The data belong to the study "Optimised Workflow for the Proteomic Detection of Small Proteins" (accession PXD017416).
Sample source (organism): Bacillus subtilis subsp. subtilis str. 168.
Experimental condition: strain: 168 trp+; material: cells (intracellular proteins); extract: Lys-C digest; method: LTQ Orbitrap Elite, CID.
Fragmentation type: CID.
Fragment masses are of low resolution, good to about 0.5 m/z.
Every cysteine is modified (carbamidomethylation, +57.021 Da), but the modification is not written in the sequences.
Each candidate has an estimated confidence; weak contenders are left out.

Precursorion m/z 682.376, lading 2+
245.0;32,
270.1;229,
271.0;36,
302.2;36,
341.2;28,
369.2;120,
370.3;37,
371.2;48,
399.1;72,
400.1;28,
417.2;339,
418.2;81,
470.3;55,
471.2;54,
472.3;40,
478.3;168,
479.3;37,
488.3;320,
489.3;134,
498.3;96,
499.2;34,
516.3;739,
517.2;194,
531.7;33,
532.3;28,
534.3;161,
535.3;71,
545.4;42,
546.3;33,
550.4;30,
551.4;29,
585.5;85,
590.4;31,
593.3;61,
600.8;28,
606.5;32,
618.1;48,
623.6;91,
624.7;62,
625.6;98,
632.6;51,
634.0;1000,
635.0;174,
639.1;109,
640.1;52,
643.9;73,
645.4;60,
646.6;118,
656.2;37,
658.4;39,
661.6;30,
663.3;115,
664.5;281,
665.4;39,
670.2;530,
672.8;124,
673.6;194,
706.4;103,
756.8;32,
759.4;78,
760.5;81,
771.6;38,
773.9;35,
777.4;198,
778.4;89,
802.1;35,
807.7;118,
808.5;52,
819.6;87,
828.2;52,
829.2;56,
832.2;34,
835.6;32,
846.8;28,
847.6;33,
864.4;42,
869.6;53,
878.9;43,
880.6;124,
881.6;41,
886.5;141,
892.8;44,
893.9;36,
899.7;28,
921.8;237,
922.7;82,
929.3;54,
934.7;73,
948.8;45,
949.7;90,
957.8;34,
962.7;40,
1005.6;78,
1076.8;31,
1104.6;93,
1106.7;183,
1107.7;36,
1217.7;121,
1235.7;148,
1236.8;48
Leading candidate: KETADILDAFIK
Certainty: high, 90%
Molecular formula: C62H102N14O20
Bond coverage: 9 of 11
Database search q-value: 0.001
Taxon: Bacillus subtilis
Fragment assignments: 478.3: y_4, 593.3: y_5, 706.4: y_6, 819.6: y_7, 1005.6: y_9, 1106.7: y_10, 1235.7: y_11, 545.4: b_5, 658.4: b_6, 771.6: b_7, 886.5: b_8, 1104.6: b_10, 1217.7: b_11, 341.2: b_3-18, 673.6: precursor-18^2, 479.3: y_4 M+1, 1107.7: y_10 M+1, 1236.8: y_11 M+1